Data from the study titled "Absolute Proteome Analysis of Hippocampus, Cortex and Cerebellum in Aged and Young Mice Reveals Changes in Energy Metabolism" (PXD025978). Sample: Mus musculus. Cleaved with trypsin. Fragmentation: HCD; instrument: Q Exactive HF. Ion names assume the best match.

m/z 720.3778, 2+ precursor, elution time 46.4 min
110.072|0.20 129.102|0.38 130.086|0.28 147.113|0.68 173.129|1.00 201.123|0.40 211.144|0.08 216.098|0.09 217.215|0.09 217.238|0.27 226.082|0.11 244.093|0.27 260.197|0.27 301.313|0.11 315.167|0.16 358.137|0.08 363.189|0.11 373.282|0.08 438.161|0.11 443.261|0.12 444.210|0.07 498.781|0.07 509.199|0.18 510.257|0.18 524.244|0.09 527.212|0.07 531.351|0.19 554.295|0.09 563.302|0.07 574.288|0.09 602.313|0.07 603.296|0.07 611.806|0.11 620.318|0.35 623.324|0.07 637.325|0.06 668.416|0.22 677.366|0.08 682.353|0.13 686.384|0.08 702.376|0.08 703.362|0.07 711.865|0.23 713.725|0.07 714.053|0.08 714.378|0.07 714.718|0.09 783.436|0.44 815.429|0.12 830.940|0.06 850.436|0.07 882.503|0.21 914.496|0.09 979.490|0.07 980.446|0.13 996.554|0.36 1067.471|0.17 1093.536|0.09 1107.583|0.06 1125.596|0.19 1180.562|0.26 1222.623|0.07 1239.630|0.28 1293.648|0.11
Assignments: 110.072 -> imm. H | 129.102 -> y1-H2O+ | 130.086 -> y1-NH3+ | 147.113 -> y1+ | 173.129 -> a2+ | 201.123 -> b2+ | 216.098 -> internal NE-CO | 226.082 -> internal NE-H2O | 244.093 -> internal NE | 260.197 -> y2+ | 315.167 -> b3+ | 358.137 -> internal NEN | 373.282 -> y3+ | 444.210 -> b4+ | 498.781 -> y9++ | 531.351 -> y5+ | 554.295 -> y10-H2O++ | 563.302 -> y10++ | 611.806 -> y11-NH3++ | 620.318 -> y11++ | 668.416 -> y6+ | 711.865 -> precursor-NH3++ | 783.436 -> y7+ | 882.503 -> y8+ | 996.554 -> y9+ | 1067.471 -> b10+ | 1107.583 -> y10-H2O+ | 1125.596 -> y10+ | 1180.562 -> b11+ | 1222.623 -> y11-NH3+ | 1239.630 -> y11+ | 1293.648 -> b12+
Assignment: SLNENVDHSALLK
P(correct): 99%
Precursor error: -0.4 ppm
Share of listed intensity explained: 71%
Bonds covered: 10 of 12
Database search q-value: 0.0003
Protein: Neurabin-2 (Ppp1r9b, Q6R891)
Position in protein: 100-112
Measured neutral mass: 1438.741 Da
Cleavage: one end was not made by the enzyme